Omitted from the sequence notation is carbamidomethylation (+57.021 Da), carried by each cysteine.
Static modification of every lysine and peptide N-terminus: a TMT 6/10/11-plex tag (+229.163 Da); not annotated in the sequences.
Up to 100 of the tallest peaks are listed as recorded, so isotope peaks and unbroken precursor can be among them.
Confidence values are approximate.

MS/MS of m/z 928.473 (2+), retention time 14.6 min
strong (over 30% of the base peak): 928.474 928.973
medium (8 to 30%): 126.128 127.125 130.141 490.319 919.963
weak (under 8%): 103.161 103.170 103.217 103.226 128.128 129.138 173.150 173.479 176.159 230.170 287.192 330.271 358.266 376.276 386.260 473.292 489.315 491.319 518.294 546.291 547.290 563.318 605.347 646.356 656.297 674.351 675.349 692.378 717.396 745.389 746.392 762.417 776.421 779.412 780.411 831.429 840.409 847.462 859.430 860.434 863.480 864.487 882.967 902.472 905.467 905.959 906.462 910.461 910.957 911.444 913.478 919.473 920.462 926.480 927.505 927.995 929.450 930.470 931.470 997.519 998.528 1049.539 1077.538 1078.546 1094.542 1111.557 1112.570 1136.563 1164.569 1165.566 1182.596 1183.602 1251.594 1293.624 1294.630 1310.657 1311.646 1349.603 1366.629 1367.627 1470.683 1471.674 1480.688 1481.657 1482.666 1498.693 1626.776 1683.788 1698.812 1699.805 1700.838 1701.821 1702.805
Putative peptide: GVCQANAFSSDNK
Certainty: 0.99
Modifications: only the fixed ones
Bonds covered: 12 of 12
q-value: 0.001
Measured neutral mass: 1854.931 Da
Order not shown by the fragments: none
Peak labels:
- 928.474: p++
- 928.973: p++ isotope
- 130.141: reporter
- 919.963: p-NH3++
- 126.128: reporter
- 127.125: reporter
- 490.319: y(2)
- 230.170: intact tag
- 1366.629: b(11)
- 920.462: p-NH3++ isotope
- 859.430: b(6)
- 930.470: b(7)
- 779.412: y(5)
- 674.351: b(4)
- 1077.538: b(8)
- 919.473: p-H2O++
- 926.480: y(6)
- 1111.557: y(8)
- 745.389: b(5)
- 386.260: b(2)
- 1182.596: y(9)
- 997.519: y(7)
- 546.291: b(3)
- 1367.627: b(11) isotope
- 358.266: a(2)
- 376.276: y(1)
- 1470.683: y(11)
- 287.192: b(1)
- 692.378: y(4)
- 1164.569: b(9)
- 646.356: a(4)
- 1310.657: y(10)
- 860.434: b(6) isotope
- 717.396: a(5)
- 518.294: a(3)
- 605.347: y(3)
- 931.470: b(7) isotope
- 1078.546: b(8) isotope
- 491.319: y(2) isotope
- 1471.674: y(11) isotope
- 1112.570: y(8) isotope
- 1049.539: a(8)
- 902.472: a(7)
- 998.528: y(7) isotope
- 1183.602: y(9) isotope
- 1165.566: b(9) isotope
- 129.138: reporter
- 1349.603: b(11)-NH3
- 780.411: y(5) isotope
- 473.292: y(2)-NH3
- 1293.624: y(10)-NH3
- 1094.542: y(8)-NH3
- 675.349: b(4) isotope
- 746.392: b(5) isotope
- 1251.594: b(10)
- 1294.630: y(10)-NH3 isotope
- 128.128: reporter
- 547.290: b(3) isotope

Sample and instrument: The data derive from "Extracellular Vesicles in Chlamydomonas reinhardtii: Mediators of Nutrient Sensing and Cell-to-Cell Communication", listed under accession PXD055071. The biological material was derived from Chlamydomonas reinhardtii. Enzyme used for proteolysis: trypsin. The mass spectrometer used was Orbitrap Fusion, with HCD as the fragmentation method.